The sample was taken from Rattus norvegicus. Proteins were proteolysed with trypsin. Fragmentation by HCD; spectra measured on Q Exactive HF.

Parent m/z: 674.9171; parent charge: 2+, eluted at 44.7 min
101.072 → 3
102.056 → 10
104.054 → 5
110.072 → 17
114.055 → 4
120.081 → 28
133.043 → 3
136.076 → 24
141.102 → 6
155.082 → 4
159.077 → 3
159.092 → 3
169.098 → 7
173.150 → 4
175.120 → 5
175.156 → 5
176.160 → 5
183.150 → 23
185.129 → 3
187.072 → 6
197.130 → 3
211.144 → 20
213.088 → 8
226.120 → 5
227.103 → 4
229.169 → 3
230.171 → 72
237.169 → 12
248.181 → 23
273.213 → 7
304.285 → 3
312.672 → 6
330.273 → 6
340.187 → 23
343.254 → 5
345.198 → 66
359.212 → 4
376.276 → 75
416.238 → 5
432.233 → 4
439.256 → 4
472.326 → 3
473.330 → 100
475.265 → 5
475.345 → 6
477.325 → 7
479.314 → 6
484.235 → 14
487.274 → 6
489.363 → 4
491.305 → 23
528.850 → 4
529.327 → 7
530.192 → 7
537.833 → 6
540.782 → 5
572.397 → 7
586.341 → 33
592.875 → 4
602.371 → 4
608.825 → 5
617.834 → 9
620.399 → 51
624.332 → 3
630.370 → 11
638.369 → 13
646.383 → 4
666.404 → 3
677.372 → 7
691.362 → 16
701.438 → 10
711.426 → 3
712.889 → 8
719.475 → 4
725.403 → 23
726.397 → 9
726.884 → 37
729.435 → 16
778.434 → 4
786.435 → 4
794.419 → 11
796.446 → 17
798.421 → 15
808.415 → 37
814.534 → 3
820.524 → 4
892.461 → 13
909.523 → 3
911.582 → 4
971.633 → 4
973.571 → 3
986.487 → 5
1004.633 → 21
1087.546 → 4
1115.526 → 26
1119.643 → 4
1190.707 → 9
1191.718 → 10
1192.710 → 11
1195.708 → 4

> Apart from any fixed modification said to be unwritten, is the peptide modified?
Yes, as follows: a TMT 6/10/11-plex tag on the N-terminus, deamidation on N1 and a TMT 6/10/11-plex tag on K8.

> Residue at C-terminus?
Lysine (K)

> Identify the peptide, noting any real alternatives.
[TMT6plex]-N[Deamidated]AITVPFK[TMT6plex] (very high)

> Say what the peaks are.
{"imm. F": 120.081, "cleaved tag": 230.171, "b1": 345.198, "y1": 376.276, "b2": 416.238, "b3": 529.327, "a4": 602.371, "y3": 620.399, "b4": 630.370, "precursor-NH3²⁺": 666.404, "b5-H2O": 711.426, "y4": 719.475, "b5": 729.435, "y5": 820.524, "b7": 973.571, "y7": 1004.633}

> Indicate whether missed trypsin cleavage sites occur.
No, none.